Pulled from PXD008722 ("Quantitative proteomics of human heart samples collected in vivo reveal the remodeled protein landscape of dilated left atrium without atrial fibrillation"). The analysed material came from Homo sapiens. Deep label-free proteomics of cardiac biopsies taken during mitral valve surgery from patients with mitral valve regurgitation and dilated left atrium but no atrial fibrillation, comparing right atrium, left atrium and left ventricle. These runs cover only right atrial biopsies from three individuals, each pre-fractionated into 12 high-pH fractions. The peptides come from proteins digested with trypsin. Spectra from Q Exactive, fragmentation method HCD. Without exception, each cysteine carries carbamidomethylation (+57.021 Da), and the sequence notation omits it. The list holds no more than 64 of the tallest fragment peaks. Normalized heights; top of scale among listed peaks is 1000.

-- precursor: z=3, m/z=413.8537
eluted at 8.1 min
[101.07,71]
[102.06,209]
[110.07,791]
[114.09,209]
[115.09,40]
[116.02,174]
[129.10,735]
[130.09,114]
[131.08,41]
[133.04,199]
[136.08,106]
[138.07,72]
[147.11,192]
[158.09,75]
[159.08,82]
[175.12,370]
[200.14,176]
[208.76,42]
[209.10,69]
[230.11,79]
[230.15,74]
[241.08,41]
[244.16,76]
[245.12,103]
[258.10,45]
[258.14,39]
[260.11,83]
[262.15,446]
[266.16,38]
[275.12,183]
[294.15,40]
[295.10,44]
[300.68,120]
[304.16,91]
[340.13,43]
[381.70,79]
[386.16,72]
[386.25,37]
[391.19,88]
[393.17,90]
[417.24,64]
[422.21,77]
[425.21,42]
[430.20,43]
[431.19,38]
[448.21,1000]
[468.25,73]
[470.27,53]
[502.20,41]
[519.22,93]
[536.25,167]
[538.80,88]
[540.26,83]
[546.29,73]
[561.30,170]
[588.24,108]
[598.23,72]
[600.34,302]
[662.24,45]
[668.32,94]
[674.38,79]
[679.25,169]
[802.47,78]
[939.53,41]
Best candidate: KM[Oxidation]ENCLGESR [0.99]
Modifications: oxidation on M2 | Formula: C47H82N16O19S2 | Precursor mass error: +0.7 ppm | Explained intensity: 36% | Cleavages seen: 6 of 9 | Taxon: Homo sapiens | Precursor neutral mass: 1238.539 Da | Residues whose order the peaks leave open: K1-N4
Interpreted peaks: 175.12: y1, 262.15: y2, 391.19: y3, 448.21: y4, 561.30: y5, 519.22: b4, 260.11: b4++, 679.25: b5, 340.13: b5++, 158.09: y1-NH3, 245.12: y2-NH3, 430.20: y4-H2O, 431.19: y4-NH3, 502.20: b4-NH3, 102.06: imm E, 133.04: imm C(cam)